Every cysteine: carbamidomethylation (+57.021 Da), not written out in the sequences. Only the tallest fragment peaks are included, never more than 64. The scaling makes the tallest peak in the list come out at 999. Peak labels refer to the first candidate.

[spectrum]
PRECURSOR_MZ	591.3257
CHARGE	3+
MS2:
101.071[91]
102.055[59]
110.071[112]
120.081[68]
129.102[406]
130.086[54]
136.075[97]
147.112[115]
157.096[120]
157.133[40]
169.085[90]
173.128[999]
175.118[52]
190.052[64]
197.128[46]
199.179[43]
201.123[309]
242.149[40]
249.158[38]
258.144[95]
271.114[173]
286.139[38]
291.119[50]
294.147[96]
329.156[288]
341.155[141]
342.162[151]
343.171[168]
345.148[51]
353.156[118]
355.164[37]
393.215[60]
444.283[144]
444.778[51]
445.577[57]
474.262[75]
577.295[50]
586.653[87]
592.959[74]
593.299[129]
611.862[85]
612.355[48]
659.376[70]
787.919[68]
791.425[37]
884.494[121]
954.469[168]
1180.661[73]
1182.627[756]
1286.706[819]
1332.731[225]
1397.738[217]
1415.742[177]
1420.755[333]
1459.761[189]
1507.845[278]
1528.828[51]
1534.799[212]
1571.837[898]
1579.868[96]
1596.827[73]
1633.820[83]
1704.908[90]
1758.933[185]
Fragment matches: 102.055 [E immonium], 129.102 [y1-H2O], 130.086 [y1-NH3], 147.112 [y1], 173.128 [a2], 201.123 [b2], 258.144 [b3], 286.139 [int GVE], 294.147 [y2], 393.215 [y3], 1286.706 [y13], 1397.738 [y14-H2O], 1415.742 [y14], 1507.845 [y16-CH4SO], 1571.837 [y16]
Peptide: TVGVEPAADGKGVVVVM[Oxidation]K [0.90]
Mods: oxidation on M17 | Molecular formula: C77H134N20O25S | Monoisotopic mass: 1770.9550 Da | Matched intensity: 45% | Cleavages seen: 7 of 17 | Taxon: Mus musculus | Observed mass: 1770.955 Da

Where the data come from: Species listed for the study: Homo sapiens and Mus musculus. Experimental condition: method: HCD, Orbitrap MS/MS peak list (MaxQuant). Proteolytic enzyme: trypsin. Note that fragments of known charge are reported as if singly charged.